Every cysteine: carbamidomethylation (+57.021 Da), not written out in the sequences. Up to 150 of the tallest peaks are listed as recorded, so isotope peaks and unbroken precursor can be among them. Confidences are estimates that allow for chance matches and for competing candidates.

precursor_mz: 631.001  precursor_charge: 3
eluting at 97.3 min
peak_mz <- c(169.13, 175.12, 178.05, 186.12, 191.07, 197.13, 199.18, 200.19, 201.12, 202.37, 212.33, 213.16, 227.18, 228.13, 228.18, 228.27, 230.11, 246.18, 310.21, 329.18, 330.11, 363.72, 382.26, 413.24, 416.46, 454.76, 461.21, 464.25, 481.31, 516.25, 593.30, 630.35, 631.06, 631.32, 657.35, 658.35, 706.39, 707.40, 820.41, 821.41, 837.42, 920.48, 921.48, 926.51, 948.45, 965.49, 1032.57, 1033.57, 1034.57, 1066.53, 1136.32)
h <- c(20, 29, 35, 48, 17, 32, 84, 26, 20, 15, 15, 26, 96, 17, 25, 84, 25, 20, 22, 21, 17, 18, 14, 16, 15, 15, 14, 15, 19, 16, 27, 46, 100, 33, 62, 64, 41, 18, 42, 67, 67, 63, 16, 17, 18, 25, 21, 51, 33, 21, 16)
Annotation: y2 +VK 246.18; y4 +SM 464.25; y5 +E 593.30; y6 +L 706.39; y7 +M 837.42; y8 +Q 965.49; y9 +T 1066.53; b5 481.31; b8 2+ +ICA 413.24; b9 +T 926.51; y8-NH3 948.45; b9-H2O 2+ 454.76; int(PVI) 310.21
Best match: VGKPVICATQMLESMVK (very high)
Formula: C81H143N21O24S3
Calculated monoisotopic mass: 1889.9777 Da
Explained intensity: 19%
Bond coverage: 8 of 16
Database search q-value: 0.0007

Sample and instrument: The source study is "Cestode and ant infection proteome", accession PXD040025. Material from Temnothorax nylanderi was analysed. The protease here was trypsin. These are HCD spectra acquired on Q Exactive HF.